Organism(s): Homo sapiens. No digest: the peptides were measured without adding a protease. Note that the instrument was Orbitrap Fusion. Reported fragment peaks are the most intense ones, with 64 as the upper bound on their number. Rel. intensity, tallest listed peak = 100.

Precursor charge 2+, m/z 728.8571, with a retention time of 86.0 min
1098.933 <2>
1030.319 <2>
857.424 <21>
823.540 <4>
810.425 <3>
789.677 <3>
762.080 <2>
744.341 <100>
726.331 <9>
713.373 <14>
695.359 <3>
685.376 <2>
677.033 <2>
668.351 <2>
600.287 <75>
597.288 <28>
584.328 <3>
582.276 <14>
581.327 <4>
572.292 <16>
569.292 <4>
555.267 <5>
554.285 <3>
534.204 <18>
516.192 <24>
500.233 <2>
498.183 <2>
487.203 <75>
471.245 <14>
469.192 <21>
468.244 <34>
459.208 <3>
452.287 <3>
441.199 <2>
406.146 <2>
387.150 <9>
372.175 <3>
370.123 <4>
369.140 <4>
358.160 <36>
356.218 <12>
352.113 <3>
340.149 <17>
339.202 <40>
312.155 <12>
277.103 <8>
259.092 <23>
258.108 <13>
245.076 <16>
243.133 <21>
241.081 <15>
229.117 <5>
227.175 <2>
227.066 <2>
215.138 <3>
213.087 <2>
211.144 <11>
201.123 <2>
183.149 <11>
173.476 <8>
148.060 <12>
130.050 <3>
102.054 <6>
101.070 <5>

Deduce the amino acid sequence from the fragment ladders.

In neutral form, the 2+ precursor at m/z 728.8571 has a mass of 1455.700 Da.

y ions read from the C-terminal end; the starting point is water plus a proton (19.018):
y1 148.060: +129.042 = E
y2 277.103: +129.043 = E
y3 406.146: +129.043 = E
y4 534.204: +128.058 = Q
y6 744.341: +210.137 = possibly L/I + P
y7 857.424: +113.083 = L/I
Interval from the last y ion to the full peptide (MH+): 599.28 = a stretch of undetermined residues

The b series is read from the N-terminus and starts from a proton (1.007):
b2 245.076: +244.069 = possibly D + E, or M(+15.99) + P
b3 358.160: +113.084 = L/I
b4 487.203: +129.043 = E
b5 600.287: +113.084 = L/I
b6 713.373: +113.086 = L/I
b7 810.425: +97.052 = P

From b 810.425, y 534.204 and the neutral mass: 113.09 = L/I

The steps fix <gap 244.069>LELLPLQEEE, where a mass stands for residues that they leave open. L = Leu or Ile.

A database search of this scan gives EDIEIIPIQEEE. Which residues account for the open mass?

244.069 Da is ED, whose residues add up to 244.070.
The whole peptide comes to 1455.698 Da, against 1455.700 measured.

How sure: secure
Ions assigned: 148.060 y1; 277.103 y2; 406.146 y3; 534.204 y4; 744.341 y6; 857.424 y7; 245.076 b2; 358.160 b3; 487.203 b4; 600.287 b5; 713.373 b6; 810.425 b7; 130.050 y1-H2O; 259.092 y2-H2O; 516.192 y4-H2O; 726.331 y6-H2O; 227.066 b2-H2O; 340.149 b3-H2O; 469.192 b4-H2O; 582.276 b5-H2O; 695.359 b6-H2O; 102.054 a1; 459.208 a4; 572.292 a5; 685.376 a6; 183.149 int IP-CO; 201.123 int DI-CO; 211.144 int IP; 215.138 int IE-CO; 227.175 int II; 229.117 int DI; 243.133 int IE; 258.108 int QE; 339.202 int PIQ; 356.218 int IEI; 369.140 int QEE-H2O; 387.150 int QEE; 452.287 int IPIQ; 468.244 int PIQE; 471.245 int DIEI; 500.233 int IQEE; 597.288 int PIQEE; 101.070 imm. Q